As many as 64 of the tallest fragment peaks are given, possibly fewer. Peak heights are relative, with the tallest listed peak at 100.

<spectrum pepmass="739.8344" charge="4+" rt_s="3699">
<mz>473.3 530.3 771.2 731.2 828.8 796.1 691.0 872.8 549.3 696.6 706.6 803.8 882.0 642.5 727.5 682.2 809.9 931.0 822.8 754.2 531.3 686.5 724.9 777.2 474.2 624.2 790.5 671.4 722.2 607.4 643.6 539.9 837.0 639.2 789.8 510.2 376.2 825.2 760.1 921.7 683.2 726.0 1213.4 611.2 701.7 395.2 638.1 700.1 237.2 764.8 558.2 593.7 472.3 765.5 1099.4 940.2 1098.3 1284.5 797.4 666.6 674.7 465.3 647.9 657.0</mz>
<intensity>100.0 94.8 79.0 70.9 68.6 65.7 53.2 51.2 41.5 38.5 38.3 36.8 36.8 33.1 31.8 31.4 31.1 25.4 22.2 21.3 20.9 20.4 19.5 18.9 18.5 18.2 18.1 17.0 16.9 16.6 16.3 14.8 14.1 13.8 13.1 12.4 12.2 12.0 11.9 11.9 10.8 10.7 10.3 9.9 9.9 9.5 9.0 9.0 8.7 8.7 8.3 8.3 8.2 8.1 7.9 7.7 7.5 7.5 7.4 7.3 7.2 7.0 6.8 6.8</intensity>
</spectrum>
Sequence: [+229.1629]-DEEQS[+79.9663]EADAGS[+79.9663]GPPTPGPTTLGPK[+229.1629]
Estimated probability: 0.80
Also possible: [+229.1629]-DEEQS[+79.9663]EADAGSGPPT[+79.9663]PGPTTLGPK[+229.1629], probability 0.20
Protein match: Helicase SRCAP (SRCAP, Q6ZRS2)
Residues: 558-581
Taxon: Homo sapiens
Precursor neutral mass: 2955.308 Da
Peak assignments, taking the likeliest candidate: 237.2 [y2++]; 376.2 [y1]; 465.3 [b6-H3PO4++]; 473.3 [y2]; 530.3 [y3]; 531.3 [y3 13C]; 607.4 [b8++]; 647.9 [y11++]; 671.4 [b10++]; 696.6 [y12++]; 724.9 [y13++]; 731.2 [b4]; 822.8 [b13-H2O++]; 837.0 [y15++]; 872.8 [y16++]; 882.0 [b15-H3PO4++]; 931.0 [b15++]; 1098.3 [b7]; 1213.4 [b8]; 1284.5 [b9]

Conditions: The analysed material came from Homo sapiens. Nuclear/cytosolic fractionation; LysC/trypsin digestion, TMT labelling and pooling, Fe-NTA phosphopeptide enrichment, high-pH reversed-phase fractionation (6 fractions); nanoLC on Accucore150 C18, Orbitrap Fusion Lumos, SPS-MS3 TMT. Recorded for this sample: strain: HEK293T; material: cells; extract: phosphopeptide enrichment (Fe-NTA); fraction: 3. Enzymatic digestion was performed using trypsin. Acquisition: CID on Orbitrap Fusion Lumos. The fragment scans are low resolution (about ±0.5 m/z).